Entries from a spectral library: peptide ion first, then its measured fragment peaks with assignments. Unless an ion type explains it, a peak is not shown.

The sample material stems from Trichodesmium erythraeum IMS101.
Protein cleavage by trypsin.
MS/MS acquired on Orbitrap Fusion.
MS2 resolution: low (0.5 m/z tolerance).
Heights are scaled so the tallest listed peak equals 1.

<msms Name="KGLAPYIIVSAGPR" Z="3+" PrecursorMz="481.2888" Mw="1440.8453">
<MZ>487.23 743.41 586.34 630.34 175.09 699.32 157.12 400.22 488.19 136.14 244.16 631.29 312.18 856.56 370.19 272.08 255.12 329.22 700.39 467.24</MZ>
<intensity>1.00 0.97 0.81 0.68 0.60 0.47 0.43 0.36 0.36 0.33 0.33 0.31 0.28 0.25 0.24 0.23 0.22 0.22 0.21 0.16</intensity>
<ion>"y5" "b7" "y6" "b6" "y1" "y7" "y1-H2O" "y4" "y5 M+1" "Imm-Y" "y5 2+" "b6 M+1" "y3-NH3" "b8" "b4" "y2" "y2-NH3" "y3" "y7 M+1" "b5"</ion>
</msms>
Est. probability: 99%